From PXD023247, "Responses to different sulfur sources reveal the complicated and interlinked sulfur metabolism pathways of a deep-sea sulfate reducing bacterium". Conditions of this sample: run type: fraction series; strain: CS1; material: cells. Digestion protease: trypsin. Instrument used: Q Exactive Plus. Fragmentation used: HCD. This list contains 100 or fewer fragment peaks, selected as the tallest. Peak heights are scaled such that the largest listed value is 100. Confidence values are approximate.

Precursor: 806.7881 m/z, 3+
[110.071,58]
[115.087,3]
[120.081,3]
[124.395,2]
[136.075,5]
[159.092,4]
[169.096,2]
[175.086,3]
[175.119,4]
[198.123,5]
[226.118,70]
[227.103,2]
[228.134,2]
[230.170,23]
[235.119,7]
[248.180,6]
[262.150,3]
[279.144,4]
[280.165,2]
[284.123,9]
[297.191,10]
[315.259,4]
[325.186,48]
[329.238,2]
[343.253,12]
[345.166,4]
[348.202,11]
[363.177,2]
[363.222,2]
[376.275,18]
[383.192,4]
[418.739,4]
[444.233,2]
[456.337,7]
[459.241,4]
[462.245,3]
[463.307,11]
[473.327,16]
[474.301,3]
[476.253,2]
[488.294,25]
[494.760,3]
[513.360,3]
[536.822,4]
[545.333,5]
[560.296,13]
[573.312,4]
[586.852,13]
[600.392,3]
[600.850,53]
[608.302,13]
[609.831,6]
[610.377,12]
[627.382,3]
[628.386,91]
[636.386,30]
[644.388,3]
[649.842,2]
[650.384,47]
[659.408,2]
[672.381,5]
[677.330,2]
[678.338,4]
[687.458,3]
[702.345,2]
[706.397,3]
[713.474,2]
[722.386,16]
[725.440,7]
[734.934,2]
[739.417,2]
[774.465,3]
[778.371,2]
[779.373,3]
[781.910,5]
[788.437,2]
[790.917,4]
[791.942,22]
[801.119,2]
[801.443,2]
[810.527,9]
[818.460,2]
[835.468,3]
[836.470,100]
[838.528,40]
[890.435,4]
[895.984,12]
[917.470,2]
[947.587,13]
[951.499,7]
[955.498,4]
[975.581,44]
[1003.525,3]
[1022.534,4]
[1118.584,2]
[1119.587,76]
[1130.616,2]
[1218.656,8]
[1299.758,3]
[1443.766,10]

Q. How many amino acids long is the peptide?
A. The peptide is 18 residues long.

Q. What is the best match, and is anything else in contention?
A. [+229.1629]-LLGDPIHPQVPADPEFSK[+229.1629] (99%)

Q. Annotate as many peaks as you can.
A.
y5: 836.47
b4: 628.39
y8: 1119.59
internal-PQ: 226.12
immonium H: 110.07
b9^2: 600.85
internal-PQV: 325.19
b10^2: 650.38
b7: 975.58
b6: 838.53
b7^2: 488.29
whole tag: 230.17
b13^2: 791.94
y1: 376.28
y11^2: 722.39
internal-PQVPAD: 608.30
y8^2: 560.30
a7: 947.59
y14^2: 895.98
y3: 610.38
b1: 343.25
y2: 463.31
internal-PIH: 348.20
y11: 1443.77
internal-PAD: 284.12
a6: 810.53
y9: 1218.66
y6: 951.50
internal-HP: 235.12
b5: 725.44
b2: 456.34
y9^2: 609.83
internal-PQ-28: 198.12
y12-18^2: 781.91
internal-PIHPQV: 672.38
y7: 1022.53
b8^2: 536.82
internal-PIHPQ: 573.31
y12^2: 790.92
a1: 315.26
y5^2: 418.74
internal-LGDP: 383.19
b3: 513.36
a4: 600.39
immonium F: 120.08
b10: 1299.76
internal-HPQV: 462.25
internal-HPQ: 363.18
y5-18: 818.46
internal-PA: 169.10
y4: 739.42
internal-PE: 227.10
internal-QV: 228.13
y6^2: 476.25